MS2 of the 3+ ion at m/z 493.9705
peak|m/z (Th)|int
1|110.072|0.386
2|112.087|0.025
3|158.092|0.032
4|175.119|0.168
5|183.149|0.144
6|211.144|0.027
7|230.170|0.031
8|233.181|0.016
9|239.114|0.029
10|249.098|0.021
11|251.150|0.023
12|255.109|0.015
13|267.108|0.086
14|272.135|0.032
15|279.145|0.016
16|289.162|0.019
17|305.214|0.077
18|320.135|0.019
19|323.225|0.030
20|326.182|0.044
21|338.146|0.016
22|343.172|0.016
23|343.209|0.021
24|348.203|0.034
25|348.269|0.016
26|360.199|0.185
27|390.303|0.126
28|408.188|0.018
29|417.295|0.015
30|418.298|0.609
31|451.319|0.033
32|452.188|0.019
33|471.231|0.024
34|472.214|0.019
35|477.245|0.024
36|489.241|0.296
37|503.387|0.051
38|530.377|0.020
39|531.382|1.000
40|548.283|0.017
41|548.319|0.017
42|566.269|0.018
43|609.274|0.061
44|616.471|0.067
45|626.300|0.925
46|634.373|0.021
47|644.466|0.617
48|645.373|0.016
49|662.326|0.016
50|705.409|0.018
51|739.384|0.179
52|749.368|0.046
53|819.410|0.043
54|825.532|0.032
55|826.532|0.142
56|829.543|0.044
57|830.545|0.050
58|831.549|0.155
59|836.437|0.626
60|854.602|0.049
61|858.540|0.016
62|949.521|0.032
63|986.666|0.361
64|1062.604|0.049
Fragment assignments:
531.382  b2
626.300  y5
836.437  y7
644.466  b3
418.298  b1
110.072  Imm-H
489.241  y4
360.199  y3
739.384  y6
175.119  y1
183.149  int IP-28
390.303  a1
267.108  int HE
305.214  intact tag
616.471  a3
609.274  y5-17
503.387  a2
1062.604  y9
854.602  b5
819.410  y7-17
348.203  int PIH
272.135  y2-17
949.521  y8
158.092  y1-17
239.114  int HE-28
211.144  int IP
112.087  Imm-R-17
471.231  y4-18
477.245  int PIHE
251.150  int IH
249.098  int HE-18
452.188  int HEAN
289.162  y2
320.135  int HEA-18
472.214  y4-17
548.283  int PIHEA
338.146  int HEA
662.326  int PIHEAN
343.172  y3-17
Proposed peptides:
- [TMTpro]-ILIPIHEANR - near certain, 99%
Calculated monoisotopic mass: 1478.8894 Da
Error: +0.2 ppm
Neutral mass: 1478.890 Da
Residues the ladder does not order: none

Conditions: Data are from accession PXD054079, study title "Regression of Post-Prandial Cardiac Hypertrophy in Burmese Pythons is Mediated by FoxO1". In terms of species, the sample is from Python bivittatus. Recorded for this sample: material: heart ventricle tissue; mixed: pooled feeding timepoints (TMT multiplex). Digestion: trypsin. Acquisition was done on Q Exactive HF-X. Processing: isotope clusters collapsed and converted to charge 1; other peaks left as measured.